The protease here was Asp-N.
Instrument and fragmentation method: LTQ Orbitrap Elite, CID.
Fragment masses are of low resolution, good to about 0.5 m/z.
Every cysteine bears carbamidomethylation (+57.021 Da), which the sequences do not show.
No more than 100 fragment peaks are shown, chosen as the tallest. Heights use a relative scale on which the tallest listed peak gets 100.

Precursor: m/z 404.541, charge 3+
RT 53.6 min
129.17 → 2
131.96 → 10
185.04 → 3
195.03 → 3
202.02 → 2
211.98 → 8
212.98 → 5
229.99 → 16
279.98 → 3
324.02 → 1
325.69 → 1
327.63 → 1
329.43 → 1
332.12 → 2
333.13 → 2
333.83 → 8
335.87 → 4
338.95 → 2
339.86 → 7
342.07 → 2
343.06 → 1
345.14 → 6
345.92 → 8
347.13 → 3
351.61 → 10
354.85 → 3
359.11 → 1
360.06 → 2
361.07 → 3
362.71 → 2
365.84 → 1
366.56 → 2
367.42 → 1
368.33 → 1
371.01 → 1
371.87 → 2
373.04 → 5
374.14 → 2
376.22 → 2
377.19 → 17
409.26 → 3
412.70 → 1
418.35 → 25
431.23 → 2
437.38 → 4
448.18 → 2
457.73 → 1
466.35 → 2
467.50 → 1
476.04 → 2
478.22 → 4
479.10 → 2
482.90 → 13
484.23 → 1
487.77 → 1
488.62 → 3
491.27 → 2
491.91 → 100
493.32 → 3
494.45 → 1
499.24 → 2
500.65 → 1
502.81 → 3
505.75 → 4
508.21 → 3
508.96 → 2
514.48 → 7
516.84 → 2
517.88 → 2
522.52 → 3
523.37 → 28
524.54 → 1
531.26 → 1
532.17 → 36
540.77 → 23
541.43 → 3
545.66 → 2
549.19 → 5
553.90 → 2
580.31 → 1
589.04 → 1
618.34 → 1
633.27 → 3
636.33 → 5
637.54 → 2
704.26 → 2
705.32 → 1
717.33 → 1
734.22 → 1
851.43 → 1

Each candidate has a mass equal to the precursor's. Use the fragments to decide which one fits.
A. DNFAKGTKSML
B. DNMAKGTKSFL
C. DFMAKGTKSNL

Select A (DNFAKGTKSML). Matches among the b and y ions: 14 for A, 11 for B and 9 for C.

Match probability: 0.99
Peaks accounted for:
- 131.96: y1
- 211.98: b2-H2O
- 229.99: b2
- 377.19: b3
- 418.35: y8(2+)
- 448.18: b4
- 478.22: y4
- 482.90: y9-H2O(2+)
- 491.91: y9(2+)
- 532.17: b10-H2O(2+) or b10-NH3(2+)
- 540.77: b10(2+)
- 633.27: b6
- 636.33: y6